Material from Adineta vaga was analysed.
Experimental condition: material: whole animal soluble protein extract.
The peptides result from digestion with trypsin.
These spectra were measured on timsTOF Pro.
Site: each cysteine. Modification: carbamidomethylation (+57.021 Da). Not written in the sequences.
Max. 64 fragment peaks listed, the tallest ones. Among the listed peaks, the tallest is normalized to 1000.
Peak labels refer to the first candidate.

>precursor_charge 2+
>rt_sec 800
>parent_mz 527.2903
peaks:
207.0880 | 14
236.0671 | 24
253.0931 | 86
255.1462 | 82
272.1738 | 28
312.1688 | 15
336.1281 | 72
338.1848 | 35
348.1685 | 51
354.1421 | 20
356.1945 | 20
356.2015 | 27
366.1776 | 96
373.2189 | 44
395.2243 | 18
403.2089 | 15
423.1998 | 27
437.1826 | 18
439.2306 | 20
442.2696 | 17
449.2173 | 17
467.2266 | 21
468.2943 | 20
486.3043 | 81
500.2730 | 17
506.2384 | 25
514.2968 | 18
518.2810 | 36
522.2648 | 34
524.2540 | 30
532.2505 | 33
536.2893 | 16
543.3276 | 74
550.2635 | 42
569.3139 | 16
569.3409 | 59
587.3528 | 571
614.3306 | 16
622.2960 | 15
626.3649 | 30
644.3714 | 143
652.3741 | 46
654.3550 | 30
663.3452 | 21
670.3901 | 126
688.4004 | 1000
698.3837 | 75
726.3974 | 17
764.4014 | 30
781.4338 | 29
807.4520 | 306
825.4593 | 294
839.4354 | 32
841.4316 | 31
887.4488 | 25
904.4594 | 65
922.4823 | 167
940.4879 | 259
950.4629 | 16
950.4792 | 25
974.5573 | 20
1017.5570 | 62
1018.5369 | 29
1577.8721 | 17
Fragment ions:
ion	m/z
internal DH	253.0931
y2-NH3	255.1462
y2	272.1738
internal DHT-H2O	336.1281
a3	338.1848
b3-H2O	348.1685
internal DHT	354.1421
y3-NH3	356.1945
b3	366.1776
y3	373.2189
a4	439.2306
b4-H2O	449.2173
b4	467.2266
y4-H2O	468.2943
y4	486.3043
precursor-H2O 2+	518.2810
b5-H2O	550.2635
y5-H2O	569.3409
y5	587.3528
b6-H2O	663.3452
y6-H2O	670.3901
y6	688.4004
b7-H2O	764.4014
y7-H2O	807.4520
y7	825.4593
y8-H2O	922.4823
y8	940.4879
Possible peptides:
  IDHTTLTPR, 99%
Modified residues: none | Elemental formula: C45H76N14O15 | Monoisotopic mass: 1052.5615 Da | Explained intensity: 76% | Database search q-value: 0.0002 | Residues the ladder does not order: P8-R9